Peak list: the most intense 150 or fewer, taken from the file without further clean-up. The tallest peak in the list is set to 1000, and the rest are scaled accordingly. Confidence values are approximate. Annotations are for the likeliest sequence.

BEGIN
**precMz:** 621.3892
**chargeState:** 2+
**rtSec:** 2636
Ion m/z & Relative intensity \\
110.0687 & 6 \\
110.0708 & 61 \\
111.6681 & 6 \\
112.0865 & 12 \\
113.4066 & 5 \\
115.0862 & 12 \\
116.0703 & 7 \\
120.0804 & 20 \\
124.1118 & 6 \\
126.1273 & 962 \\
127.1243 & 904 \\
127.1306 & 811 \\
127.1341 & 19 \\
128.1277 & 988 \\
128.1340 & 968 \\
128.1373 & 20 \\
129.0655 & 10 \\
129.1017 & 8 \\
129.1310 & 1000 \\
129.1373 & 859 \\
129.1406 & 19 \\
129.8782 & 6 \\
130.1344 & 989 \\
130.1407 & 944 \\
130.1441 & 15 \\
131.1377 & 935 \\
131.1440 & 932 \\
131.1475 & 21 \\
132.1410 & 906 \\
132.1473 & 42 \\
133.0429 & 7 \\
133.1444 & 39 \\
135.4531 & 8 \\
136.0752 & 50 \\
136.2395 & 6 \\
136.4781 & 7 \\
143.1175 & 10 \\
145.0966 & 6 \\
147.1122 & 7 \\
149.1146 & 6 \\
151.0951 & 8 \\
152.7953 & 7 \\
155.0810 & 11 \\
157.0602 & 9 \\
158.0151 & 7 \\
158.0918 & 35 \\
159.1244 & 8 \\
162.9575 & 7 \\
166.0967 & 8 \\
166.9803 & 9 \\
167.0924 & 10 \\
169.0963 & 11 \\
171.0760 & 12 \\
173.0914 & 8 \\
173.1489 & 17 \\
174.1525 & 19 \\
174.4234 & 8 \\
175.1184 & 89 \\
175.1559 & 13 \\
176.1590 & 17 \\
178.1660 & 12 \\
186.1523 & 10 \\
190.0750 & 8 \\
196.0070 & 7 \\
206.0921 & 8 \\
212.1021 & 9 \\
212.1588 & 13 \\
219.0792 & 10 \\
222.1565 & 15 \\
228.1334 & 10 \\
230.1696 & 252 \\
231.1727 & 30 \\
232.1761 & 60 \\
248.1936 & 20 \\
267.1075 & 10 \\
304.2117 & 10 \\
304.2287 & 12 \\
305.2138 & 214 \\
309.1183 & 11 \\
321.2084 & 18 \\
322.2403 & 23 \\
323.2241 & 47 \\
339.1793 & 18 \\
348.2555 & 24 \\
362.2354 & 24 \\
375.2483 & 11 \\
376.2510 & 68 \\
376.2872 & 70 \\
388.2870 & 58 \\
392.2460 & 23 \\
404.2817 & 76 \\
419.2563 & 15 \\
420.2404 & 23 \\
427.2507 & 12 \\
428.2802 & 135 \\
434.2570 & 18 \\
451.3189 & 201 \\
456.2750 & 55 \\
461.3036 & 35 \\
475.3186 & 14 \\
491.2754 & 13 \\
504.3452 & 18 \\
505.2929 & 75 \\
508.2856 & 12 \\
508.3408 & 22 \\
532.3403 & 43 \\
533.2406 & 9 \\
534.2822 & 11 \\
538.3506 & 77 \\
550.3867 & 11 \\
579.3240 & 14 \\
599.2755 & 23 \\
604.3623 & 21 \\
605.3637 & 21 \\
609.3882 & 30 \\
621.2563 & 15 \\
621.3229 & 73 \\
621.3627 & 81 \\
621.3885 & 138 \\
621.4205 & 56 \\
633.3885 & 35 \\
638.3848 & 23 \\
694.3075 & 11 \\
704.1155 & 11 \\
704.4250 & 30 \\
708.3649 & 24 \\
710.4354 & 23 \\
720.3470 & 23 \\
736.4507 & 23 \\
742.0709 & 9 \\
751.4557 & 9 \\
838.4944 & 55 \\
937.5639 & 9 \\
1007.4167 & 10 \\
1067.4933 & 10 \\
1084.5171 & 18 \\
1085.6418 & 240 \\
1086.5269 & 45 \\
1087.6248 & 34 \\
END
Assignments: {"451.3189": "y1+ +K[TMTpro]", "538.3506": "y2+ +S", "609.3882": "y3+ +A", "710.4354": "y4+ +T", "838.4944": "y6+ +GA", "404.2817": "b1+ +[TMTpro]-V", "461.3036": "b2+ +G", "532.3403": "b3+ +A", "633.3885": "b4+ +T", "704.4250": "b5+ +A", "376.2872": "a1+", "504.3452": "a3+", "621.3885": "precursor++", "305.2138": "cleaved tag", "126.1273": "tag reporter", "127.1243": "tag reporter", "127.1306": "tag reporter", "127.1341": "tag reporter", "128.1277": "tag reporter", "128.1340": "tag reporter", "128.1373": "tag reporter", "129.1310": "tag reporter", "129.1373": "tag reporter", "129.1406": "tag reporter", "130.1344": "tag reporter", "130.1407": "tag reporter", "130.1441": "tag reporter", "131.1377": "tag reporter", "131.1440": "tag reporter", "131.1475": "tag reporter", "132.1410": "tag reporter", "132.1473": "tag reporter", "133.1444": "tag reporter"}
Matches:
1) [TMTpro]-VGATASK[TMTpro] - 99%
Modified residues: a TMTpro tag on the N-terminus and a TMTpro tag on K7 | Chemical formula: C42[13C]14H98N10[15N]4O16 | Monoisotopic mass: 1240.7636 Da | Precursor mass error: +0.2 ppm | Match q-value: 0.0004 | Taxon: Mus musculus | Order not shown by the fragments: none

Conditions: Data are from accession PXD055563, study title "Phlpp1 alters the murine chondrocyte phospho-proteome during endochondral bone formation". Organism(s): Mus musculus. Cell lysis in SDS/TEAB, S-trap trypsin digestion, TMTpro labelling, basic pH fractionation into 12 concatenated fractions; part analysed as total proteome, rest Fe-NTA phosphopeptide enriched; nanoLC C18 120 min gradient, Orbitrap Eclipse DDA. Sample details: material: chondrocytes; extract: total protein (unenriched); fraction: 11. Peptides were produced with trypsin as the protease.